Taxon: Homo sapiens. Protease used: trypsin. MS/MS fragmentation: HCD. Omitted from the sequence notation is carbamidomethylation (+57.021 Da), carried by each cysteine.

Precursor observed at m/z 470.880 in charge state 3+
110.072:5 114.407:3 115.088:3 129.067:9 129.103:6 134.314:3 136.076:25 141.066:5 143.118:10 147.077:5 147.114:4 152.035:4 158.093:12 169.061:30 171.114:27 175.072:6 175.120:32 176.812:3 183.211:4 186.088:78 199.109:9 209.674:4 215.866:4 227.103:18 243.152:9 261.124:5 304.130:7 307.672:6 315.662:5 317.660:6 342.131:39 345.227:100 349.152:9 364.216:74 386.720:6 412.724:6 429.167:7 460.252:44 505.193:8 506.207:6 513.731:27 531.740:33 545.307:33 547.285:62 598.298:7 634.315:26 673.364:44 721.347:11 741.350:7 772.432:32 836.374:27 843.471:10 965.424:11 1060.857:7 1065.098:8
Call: GQYPEDSSSDGLR
Match confidence: 0.99
PTMs: none | Molecular formula: C57H87N17O25 | Explained intensity: 64% | Measured neutral mass: 1409.618 Da | Order not shown by the fragments: G1-Q2, G11-L12
Fragment ions: immonium Y at 136.076, int GL-CO at 143.118, int SS-CO at 147.077, a2 at 158.093, b2-NH3 at 169.061, int GL at 171.114, int SS at 175.072, y1 at 175.120, b2 at 186.088, int PE-CO at 199.109, int PE at 227.103, int YP at 261.124, y6 2+ at 317.660, int PED at 342.131, y3 at 345.227, b3 at 349.152, y4 at 460.252, int YPED at 505.193, y10 2+ at 531.740, y5 at 547.285, y6 at 634.315, y7 at 721.347, y8 at 836.374, y9 at 965.424